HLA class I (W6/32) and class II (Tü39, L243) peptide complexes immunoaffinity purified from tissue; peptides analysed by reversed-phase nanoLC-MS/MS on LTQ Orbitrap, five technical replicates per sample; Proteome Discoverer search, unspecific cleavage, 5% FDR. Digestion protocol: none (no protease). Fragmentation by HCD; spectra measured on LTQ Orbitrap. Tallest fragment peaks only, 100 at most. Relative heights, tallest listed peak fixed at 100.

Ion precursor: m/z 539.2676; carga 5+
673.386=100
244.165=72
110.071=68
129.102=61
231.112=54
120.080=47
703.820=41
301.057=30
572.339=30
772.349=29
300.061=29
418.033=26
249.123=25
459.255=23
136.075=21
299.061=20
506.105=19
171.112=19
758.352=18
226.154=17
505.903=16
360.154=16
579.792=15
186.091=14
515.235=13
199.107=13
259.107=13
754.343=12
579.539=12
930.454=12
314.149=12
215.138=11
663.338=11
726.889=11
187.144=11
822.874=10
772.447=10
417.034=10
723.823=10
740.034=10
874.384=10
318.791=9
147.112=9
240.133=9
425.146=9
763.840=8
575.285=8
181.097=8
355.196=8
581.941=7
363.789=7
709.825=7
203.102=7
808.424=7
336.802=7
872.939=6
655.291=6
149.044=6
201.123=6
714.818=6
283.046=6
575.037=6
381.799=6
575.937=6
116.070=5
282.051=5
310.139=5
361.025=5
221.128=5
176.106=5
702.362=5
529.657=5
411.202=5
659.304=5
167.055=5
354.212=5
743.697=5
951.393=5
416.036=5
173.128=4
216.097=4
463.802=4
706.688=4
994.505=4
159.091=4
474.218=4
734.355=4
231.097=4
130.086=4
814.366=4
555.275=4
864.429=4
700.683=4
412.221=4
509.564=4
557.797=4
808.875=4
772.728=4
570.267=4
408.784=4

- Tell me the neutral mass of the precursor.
  With 1.00728 as the proton mass, (m/z − 1.00728) × 5 = 2691.302 Da.

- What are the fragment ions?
  147.112 y1; 244.165 y2; 459.255 y4; 572.339 y5; 673.386 y6; 772.447 y7; 726.889 y13^2+; 808.424 y14^2+; 872.939 y15^2+; 930.454 y16^2+; 994.505 y17^2+; 663.338 y17^3+; 740.034 y19^3+; 129.102 y1-H2O; 130.086 y1-NH3; 226.154 y2-H2O; 354.212 y3-H2O; 355.196 y3-NH3; 221.128 y4-H2O^2+; 864.429 y15-NH3^2+; 259.107 b2-H2O; 360.154 b3-H2O; 249.123 a2; 474.218 int(TEKD); 110.071 imm. H; 120.080 imm. F; 136.075 imm. Y

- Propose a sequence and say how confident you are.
  1. EFTPTEKDEYACRVNHVTLSQPK (prob. 0.99)

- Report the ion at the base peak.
  Assignment for m/z 673.386: y6, i.e. the last 6 residues (TLSQPK), charge 1+.

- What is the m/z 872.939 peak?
  mz=872.939; ion=y15^2+; description=the last 15 residues (EYACRVNHVTLSQPK), charge 2+

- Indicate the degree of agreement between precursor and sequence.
  m/z calculated: 539.2665. Resulting error: +2.0 ppm.

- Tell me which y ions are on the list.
  y1, y2, y4, y5, y6, y7, y13, y14, y15, y16, y17 and y19.